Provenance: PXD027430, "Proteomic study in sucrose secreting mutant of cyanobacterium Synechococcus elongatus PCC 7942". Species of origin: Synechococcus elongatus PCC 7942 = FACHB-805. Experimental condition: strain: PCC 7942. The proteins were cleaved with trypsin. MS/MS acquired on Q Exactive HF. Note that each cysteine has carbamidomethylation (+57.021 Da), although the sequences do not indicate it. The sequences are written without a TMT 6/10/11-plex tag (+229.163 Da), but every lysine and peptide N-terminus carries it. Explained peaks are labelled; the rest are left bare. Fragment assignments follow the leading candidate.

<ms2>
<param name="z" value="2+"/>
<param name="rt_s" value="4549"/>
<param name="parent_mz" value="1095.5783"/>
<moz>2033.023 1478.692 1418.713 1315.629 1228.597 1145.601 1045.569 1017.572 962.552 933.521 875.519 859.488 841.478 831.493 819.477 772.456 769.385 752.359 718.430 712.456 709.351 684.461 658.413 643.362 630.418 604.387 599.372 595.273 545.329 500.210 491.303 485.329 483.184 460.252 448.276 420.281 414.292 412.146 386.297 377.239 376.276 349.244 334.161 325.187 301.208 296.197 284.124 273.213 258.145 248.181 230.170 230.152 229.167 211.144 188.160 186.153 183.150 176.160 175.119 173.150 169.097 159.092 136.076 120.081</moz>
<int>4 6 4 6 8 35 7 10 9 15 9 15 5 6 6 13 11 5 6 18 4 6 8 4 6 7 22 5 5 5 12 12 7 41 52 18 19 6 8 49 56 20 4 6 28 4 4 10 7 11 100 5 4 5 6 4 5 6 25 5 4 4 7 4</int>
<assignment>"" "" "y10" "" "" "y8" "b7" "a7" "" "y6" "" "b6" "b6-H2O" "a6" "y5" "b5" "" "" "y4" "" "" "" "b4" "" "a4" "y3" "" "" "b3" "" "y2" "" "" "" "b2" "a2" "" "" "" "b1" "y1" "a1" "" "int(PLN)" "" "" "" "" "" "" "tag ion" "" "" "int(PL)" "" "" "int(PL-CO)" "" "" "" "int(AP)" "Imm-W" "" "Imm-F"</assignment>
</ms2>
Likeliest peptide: FAPLNSWPDNTNLDK (confidence 90%)
Molecular formula: C94[13C]8H154N22[15N]2O29
Error: -4.7 ppm
Intensity explained: 58%
Cleavages seen: 13 of 14
Order taken from the database: P8-D9
Likely co-fragmented peptide: AIANLYSPSFQPPDGLDR, charge 2, m/z 1095.57; its peaks: y1 175.12, b2 414.29, y4 460.25, b3 485.33, b4 599.37, b5 712.46, y7 769.39, b6 875.52, b7 962.55, y11 1228.60, y12 1315.63, y13 1478.69